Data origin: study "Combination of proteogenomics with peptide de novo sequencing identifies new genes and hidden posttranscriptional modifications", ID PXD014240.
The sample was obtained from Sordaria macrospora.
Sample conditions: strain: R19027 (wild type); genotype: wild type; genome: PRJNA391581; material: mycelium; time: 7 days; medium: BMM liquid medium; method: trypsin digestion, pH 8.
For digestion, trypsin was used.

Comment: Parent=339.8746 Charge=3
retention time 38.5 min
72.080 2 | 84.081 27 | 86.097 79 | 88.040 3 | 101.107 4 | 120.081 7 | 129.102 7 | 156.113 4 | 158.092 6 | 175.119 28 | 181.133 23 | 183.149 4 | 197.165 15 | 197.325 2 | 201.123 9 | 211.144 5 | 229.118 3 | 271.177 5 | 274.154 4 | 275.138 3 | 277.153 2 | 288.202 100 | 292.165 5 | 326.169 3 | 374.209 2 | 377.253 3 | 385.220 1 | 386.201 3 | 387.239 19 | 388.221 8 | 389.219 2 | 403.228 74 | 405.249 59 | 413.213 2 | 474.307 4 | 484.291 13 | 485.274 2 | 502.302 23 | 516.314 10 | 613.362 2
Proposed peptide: KYLPLDLR
ID confidence: 0.99
Not ruled out: n/a
Modified residues: none
Molecular formula: C48H80N12O12
Error: +0.1 ppm
Matched intensity: 89%
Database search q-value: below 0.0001
Source protein: 60S ribosomal protein L35 (SMACR_04365, A0A8S9A0P2)
Measured neutral mass: 1016.602 Da
Residues the ladder does not order: K1-Y2
Fragment ions:
- y(1), 175.119
- y(2), 288.202
- y(3), 403.228
- y(4), 516.314
- y(5), 613.362
- b(2), 292.165
- b(3), 405.249
- b(4), 502.302
- y(1)-17, 158.092
- y(2)-17, 271.177
- y(3)-18, 385.220
- y(3)-17, 386.201
- b(2)-18, 274.154
- b(2)-17, 275.138
- b(3)-18, 387.239
- b(3)-17, 388.221
- b(4)-18, 484.291
- b(4)-17, 485.274
- a(1), 101.107
- a(3), 377.253
- a(4), 474.307
- internal-LP-28, 183.149
- internal-LD-28, 201.123
- internal-LP, 211.144
- internal-LD, 229.118
- internal-YL, 277.153
- internal-PLD, 326.169
- internal-YLP, 374.209
- immonium K-17, 84.081
- immonium L/I, 86.097
- immonium D, 88.040